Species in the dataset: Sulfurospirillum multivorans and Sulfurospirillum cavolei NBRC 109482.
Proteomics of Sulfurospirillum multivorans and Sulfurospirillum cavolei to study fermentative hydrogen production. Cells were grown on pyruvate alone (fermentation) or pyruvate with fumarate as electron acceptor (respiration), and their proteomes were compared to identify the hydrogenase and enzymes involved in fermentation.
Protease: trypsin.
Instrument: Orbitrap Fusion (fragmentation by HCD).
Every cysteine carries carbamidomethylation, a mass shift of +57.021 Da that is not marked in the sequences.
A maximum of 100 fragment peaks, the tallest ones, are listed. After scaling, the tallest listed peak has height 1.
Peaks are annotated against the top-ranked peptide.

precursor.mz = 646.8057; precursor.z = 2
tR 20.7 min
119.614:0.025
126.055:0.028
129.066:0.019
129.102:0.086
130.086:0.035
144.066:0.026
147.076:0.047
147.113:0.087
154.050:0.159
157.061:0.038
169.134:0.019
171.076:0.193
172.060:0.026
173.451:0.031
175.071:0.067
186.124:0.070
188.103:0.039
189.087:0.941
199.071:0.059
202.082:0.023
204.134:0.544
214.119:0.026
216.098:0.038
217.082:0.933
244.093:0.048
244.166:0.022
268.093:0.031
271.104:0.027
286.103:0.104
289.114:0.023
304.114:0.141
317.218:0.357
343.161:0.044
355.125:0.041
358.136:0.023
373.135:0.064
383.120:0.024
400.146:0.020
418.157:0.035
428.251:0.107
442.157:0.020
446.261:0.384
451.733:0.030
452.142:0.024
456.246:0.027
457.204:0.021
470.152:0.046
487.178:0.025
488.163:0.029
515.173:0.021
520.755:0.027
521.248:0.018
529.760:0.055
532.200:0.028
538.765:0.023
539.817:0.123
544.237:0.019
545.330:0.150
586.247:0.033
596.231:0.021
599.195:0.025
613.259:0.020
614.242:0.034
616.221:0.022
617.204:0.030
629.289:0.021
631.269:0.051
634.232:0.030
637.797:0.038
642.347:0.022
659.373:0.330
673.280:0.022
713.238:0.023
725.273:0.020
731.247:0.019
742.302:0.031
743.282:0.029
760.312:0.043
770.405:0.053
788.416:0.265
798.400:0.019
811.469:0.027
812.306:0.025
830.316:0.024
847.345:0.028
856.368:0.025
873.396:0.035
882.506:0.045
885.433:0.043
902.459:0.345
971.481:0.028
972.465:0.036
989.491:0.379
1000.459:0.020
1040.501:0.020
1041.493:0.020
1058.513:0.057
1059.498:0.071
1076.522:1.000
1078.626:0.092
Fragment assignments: 147.113 y1; 204.134 y2; 317.218 y3; 446.261 y4; 545.330 y5; 659.373 y6; 788.416 y7; 902.459 y8; 451.733 y8^2; 989.491 y9; 1076.522 y10; 538.765 y10^2; 217.082 b2; 304.114 b3; 634.232 b6; 847.345 b8; 129.102 y1-H2O; 130.086 y1-NH3; 186.124 y2-H2O; 428.251 y4-H2O; 642.347 y6-NH3; 770.405 y7-H2O; 885.433 y8-NH3; 971.481 y9-H2O; 972.465 y9-NH3; 1058.513 y10-H2O; 1059.498 y10-NH3; 529.760 y10-H2O^2; 199.071 b2-H2O; 286.103 b3-H2O; 373.135 b4-H2O; 487.178 b5-H2O; 488.163 b5-NH3; 616.221 b6-H2O; 617.204 b6-NH3; 731.247 b7-NH3; 830.316 b8-NH3; 189.087 a2; 637.797 p-H2O^2; 147.076 internal SS-CO; 157.061 internal SS-H2O; 175.071 internal SS; 202.082 internal SN; 214.119 internal NV; 216.098 internal NE-CO; 244.093 internal NE; 271.104 internal SSN-H2O; 289.114 internal SSN; 343.161 internal ENV; 358.136 internal NEN; 418.157 internal ESSN; 456.246 internal NVEL; 457.204 internal NENV
Putative peptide: SESSNENVELGK [0.99]
Modifications: none
Molecular formula: C51H85N15O24
Theoretical neutral mass: 1291.5892 Da
Mass error: +5.9 ppm
Backbone bonds with an ion: 10 of 11
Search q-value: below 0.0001
Protein match: DNA-directed RNA polymerase subunit alpha (rpoA, A0AA86AP40)
Taxon: Sulfurospirillum multivorans